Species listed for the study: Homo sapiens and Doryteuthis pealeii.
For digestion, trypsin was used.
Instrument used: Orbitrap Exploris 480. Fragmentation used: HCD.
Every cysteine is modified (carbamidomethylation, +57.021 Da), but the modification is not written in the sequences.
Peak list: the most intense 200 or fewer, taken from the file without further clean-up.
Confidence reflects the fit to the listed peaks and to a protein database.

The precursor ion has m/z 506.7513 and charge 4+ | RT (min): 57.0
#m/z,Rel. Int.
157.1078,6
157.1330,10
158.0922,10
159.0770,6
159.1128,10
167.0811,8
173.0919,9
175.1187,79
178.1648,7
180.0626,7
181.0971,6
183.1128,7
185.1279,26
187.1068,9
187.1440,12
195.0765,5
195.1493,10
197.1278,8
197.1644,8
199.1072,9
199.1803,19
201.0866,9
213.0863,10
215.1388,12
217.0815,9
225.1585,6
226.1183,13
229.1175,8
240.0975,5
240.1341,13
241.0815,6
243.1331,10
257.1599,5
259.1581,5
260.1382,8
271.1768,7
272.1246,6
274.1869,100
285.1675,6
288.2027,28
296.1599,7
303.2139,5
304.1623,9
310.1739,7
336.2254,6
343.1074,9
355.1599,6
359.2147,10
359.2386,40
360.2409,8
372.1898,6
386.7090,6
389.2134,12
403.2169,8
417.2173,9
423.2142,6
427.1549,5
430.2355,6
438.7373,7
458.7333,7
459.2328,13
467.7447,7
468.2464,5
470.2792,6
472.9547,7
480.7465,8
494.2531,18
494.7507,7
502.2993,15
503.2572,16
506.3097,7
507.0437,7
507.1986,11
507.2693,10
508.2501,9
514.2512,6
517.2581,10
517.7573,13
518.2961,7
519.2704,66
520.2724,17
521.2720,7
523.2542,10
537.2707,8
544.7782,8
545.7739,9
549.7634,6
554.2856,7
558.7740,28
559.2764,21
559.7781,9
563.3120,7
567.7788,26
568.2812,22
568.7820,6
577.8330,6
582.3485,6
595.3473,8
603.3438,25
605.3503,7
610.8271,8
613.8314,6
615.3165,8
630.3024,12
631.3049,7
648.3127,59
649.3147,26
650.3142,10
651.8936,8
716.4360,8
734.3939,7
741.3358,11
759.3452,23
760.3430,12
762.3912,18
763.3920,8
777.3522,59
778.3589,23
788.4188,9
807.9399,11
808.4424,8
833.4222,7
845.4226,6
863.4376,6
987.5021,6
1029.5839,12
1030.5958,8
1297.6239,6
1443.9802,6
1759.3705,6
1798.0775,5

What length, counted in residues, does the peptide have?
Number of residues: 17.

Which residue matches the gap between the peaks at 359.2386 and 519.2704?
Spacing 160.0318 -> cysteine (C) with carbamidomethylation, residue mass 160.0306.

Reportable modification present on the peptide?
No, nothing to report.

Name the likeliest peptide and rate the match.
{"RQGKYEAAETLEECALR": "99%"}

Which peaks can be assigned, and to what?
ion	m/z
y1	175.1187
y4	519.2704
y5	648.3127
y6	777.3522
y3	359.2386
b10-H2O++	558.7740
y2	288.2027
b10++	567.7788
y5 isotope	649.3147
y6-H2O	759.3452
y6 isotope	778.3589
b10++ isotope	568.2812
b10-H2O++ isotope	559.2764
b6	762.3912
y4 isotope	520.2724
b9++ isotope	517.7573
y5-H2O	630.3024
y6-H2O isotope	760.3430
y1-NH3	158.0922
b9++	517.2581
y5 2nd isotope	650.3142
b7++	417.2173
b10-H2O++ 2nd isotope	559.7781
b6 isotope	763.3920
y4++	260.1382
y3 isotope	360.2409
b11-H2O++	615.3165
y2-NH3	271.1768
a6	734.3939
b7	833.4222
y5-H2O isotope	631.3049
y4 2nd isotope	521.2720
y1-H2O	157.1078
int EAA	272.1246
b4	470.2792
b2	285.1675
b10++ 2nd isotope	568.7820

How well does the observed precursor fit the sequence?
Computed m/z 506.7521, giving -1.6 ppm error.

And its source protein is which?
Kinesin light chain (P46825, Doryteuthis pealeii), residues 483 to 499.

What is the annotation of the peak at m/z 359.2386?
It is y3 at m/z 359.2386: the last 3 residues (ALR), charge 1+.